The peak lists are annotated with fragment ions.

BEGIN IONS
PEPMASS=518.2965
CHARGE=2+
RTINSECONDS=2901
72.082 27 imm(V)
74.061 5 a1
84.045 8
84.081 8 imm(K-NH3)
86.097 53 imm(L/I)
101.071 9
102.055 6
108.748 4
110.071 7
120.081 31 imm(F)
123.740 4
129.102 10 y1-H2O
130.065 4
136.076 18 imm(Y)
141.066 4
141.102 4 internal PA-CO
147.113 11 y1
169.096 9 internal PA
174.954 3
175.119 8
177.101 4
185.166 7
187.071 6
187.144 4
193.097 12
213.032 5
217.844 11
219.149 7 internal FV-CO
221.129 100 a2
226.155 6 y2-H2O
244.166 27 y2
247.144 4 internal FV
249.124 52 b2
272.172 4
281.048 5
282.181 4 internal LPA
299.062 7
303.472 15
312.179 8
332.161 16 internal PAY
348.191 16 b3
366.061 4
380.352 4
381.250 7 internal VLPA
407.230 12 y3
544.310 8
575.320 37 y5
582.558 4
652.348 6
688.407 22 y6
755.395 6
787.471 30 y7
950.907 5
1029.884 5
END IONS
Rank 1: TFVLPAYPK
Posterior probability: 0.99
Could also be: n/a
Modified residues: none; Bond coverage: 6 of 8; Measured neutral mass: 1034.578 Da; Order taken from the database: T1-F2, P5-A6

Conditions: Organism of origin: Drosophila melanogaster. Sample conditions: material: cultured cells; medium: Schneider's Drosophila medium; time: 48 h. The protease used was trypsin. The measurements used Q Exactive HF as the mass spectrometer and HCD for fragmentation.